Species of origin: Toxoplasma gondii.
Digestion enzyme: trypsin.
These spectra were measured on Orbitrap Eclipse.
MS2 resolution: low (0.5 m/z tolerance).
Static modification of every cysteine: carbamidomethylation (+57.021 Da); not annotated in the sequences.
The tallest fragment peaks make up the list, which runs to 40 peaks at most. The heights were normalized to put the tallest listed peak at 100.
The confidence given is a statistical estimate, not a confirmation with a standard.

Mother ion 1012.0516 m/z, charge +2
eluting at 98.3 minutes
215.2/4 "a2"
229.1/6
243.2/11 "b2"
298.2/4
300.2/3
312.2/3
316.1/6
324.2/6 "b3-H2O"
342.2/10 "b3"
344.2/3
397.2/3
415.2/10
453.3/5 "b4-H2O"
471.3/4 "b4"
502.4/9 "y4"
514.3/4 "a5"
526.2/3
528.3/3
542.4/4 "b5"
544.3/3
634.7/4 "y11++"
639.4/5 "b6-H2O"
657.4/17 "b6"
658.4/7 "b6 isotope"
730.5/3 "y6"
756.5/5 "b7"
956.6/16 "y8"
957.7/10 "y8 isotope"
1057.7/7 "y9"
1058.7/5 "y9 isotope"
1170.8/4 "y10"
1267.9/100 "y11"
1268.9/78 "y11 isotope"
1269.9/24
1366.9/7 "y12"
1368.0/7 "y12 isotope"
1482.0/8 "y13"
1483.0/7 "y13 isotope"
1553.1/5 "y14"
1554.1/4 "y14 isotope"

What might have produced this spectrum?
ELVEADVPITPELDTLIR (confidence 99%)

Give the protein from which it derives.
Uncharacterized protein (TGME49_246720, A0A125YIW9), residues 337 to 354.

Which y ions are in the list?
y4, y6, y8, y9, y10, y11, y12, y13 and y14.

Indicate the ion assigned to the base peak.
It is y11 at m/z 1267.9: the last 11 residues (PITPELDTLIR), charge 1+.